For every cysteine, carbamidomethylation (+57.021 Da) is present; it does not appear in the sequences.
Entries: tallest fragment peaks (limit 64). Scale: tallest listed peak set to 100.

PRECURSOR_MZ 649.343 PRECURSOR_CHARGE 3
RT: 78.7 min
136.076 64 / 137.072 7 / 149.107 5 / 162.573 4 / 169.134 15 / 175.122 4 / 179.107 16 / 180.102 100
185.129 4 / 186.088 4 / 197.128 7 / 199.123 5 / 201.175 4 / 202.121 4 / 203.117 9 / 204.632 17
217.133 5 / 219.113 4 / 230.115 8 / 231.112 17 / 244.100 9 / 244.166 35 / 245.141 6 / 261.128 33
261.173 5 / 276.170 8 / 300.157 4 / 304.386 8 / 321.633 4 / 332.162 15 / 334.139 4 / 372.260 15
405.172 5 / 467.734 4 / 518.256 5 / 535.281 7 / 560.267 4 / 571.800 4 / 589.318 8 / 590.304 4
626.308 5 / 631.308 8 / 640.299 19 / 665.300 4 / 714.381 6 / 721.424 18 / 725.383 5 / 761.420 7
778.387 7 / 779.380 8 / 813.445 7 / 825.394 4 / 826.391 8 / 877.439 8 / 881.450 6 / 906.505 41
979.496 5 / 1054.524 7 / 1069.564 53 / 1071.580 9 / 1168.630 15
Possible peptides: {"LM[Oxidation]LADAFVYGQTTFKPK": "99%"}
Elemental formula: C91H140N20O25S
Matched intensity: 51%
Bond coverage: 9 of 16
Measured neutral mass: 1945.007 Da
Stretches of unproven order: L1-M2, L3-D5, G10-Q11, T12-F14, P16-K17
Peak assignments: 136.076 is Imm-Y; 185.129 is internal LA; 186.088 is internal GQ; 197.128 is b(2)-CH4SO; 219.113 is internal AF; 230.115 is internal QT; 244.166 is y(2); 261.128 is b(2); 276.170 is internal FK; 300.157 is internal LAD; 332.162 is internal M[Oxidation]LA; 334.139 is internal DAF; 372.260 is y(3); 535.281 is y(9)^2+; 560.267 is b(5); 631.308 is b(6); 714.381 is b(7)-CH4SO; 721.424 is y(6); 778.387 is b(7); 813.445 is b(8)-CH4SO; 877.439 is b(8); 906.505 is y(8); 1069.564 is y(9); 1168.630 is y(10)

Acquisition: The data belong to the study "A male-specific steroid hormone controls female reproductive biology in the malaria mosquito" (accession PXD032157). Organism of origin: Anopheles gambiae str. PEST. Sample conditions: material: female atrium (lower reproductive tract); treatment: mated to unlabelled male; time: 24 hours post-mating; extract: pellet (insoluble fraction). The digest was prepared with trypsin. Precursors were fragmented using HCD; instrument: Q Exactive HF.